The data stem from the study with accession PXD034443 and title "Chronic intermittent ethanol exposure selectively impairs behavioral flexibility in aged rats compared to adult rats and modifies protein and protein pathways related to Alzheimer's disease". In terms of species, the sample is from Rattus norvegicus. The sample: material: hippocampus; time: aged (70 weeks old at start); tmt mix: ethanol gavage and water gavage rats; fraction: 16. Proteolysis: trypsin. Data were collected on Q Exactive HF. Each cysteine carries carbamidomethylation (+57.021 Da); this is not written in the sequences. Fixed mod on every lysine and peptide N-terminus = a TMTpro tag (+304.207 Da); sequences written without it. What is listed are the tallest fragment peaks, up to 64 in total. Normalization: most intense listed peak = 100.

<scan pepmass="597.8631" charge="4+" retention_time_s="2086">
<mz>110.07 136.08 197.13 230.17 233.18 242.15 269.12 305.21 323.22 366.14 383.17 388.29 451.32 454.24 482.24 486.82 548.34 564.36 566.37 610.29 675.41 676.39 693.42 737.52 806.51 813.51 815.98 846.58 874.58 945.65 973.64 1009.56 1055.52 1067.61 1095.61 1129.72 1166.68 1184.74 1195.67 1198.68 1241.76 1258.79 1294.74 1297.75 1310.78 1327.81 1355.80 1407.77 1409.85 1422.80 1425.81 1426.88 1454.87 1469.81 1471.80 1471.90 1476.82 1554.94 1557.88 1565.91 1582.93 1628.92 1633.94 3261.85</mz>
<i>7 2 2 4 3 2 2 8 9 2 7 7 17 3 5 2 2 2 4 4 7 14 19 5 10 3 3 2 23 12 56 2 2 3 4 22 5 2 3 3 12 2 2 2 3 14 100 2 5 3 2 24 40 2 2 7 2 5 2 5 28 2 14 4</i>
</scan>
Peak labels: 451.32 (y1), 693.42 (y3), 806.51 (y4), 737.52 (b1), 874.58 (b2), 973.64 (b3), 564.36 (b5 2+), 1184.74 (b6), 1241.76 (b7), 1355.80 (b8), 1454.87 (b9), 1582.93 (b10), 548.34 (y2-NH3), 675.41 (y3-H2O), 676.39 (y3-NH3), 1565.91 (b10-NH3), 846.58 (a2), 945.65 (a3), 1327.81 (a8), 1426.88 (a9), 1554.94 (a10), 197.13 (int VP), 242.15 (int QI), 269.12 (int PGGG), 383.17 (int PGGGN), 482.24 (int PGGGNV), 110.07 (imm(H)), 305.21 (cleaved tag)
Assignment: KHVPGGGNVQIQNK
Reliability: 0.99
Next best: nothing close
Mass error: +0.6 ppm | Matched intensity: 75% | Bonds covered: 11 of 13 | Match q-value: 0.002 | From protein: Microtubule-associated protein (Map4, A0A8I6ART8) | Protein positions: 2065-2078 | Taxon: Rattus norvegicus | Observed mass: 2387.423 Da | Specificity: one end was not made by the enzyme | Stretches of unproven order: P4-G5, Q12-N13